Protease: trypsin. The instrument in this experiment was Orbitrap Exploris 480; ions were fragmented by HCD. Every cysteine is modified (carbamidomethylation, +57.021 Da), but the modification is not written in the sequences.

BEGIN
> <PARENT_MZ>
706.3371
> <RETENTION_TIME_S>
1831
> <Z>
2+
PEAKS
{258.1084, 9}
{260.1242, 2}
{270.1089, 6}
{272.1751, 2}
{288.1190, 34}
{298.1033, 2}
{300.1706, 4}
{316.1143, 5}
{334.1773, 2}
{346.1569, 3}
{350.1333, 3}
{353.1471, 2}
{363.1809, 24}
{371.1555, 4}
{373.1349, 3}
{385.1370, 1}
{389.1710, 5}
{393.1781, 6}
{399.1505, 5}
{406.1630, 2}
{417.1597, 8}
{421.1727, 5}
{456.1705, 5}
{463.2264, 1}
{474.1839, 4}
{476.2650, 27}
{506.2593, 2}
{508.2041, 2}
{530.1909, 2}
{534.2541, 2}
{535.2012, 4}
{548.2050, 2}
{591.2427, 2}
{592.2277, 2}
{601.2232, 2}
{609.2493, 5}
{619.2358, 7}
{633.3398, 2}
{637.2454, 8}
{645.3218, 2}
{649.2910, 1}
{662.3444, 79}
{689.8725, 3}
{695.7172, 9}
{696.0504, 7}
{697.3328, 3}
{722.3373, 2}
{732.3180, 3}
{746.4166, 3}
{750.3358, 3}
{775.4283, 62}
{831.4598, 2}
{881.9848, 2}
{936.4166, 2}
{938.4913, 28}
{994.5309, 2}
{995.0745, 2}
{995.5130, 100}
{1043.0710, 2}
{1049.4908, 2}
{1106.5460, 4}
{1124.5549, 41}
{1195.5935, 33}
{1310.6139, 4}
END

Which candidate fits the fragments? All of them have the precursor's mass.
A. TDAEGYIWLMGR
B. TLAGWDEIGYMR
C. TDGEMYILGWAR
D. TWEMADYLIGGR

A (TDAEGYIWLMGR).

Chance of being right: 0.99
Fragment assignments: {"internal-AEG": 258.1084, "a3": 260.1242, "b3-H2O": 270.1089, "internal-IW-CO": 272.1751, "b3": 288.1190, "internal-DAE-H2O": 298.1033, "internal-IW": 300.1706, "internal-DAE": 316.1143, "internal-GYI": 334.1773, "y3-NH3": 346.1569, "internal-EGY": 350.1333, "y3": 363.1809, "internal-DAEG": 373.1349, "b4-H2O": 399.1505, "b4": 417.1597, "internal-AEGY": 421.1727, "b5-H2O": 456.1705, "b5": 474.1839, "y4": 476.2650, "a6": 609.2493, "b6-H2O": 619.2358, "b6": 637.2454, "y5-NH3": 645.3218, "y5": 662.3444, "prec-H2O++": 697.3328, "a7": 722.3373, "b7-H2O": 732.3180, "b7": 750.3358, "y6": 775.4283, "b8": 936.4166, "y7": 938.4913, "y8": 995.5130, "b9": 1049.4908, "y9-H2O": 1106.5460, "y9": 1124.5549, "y10": 1195.5935, "y11": 1310.6139}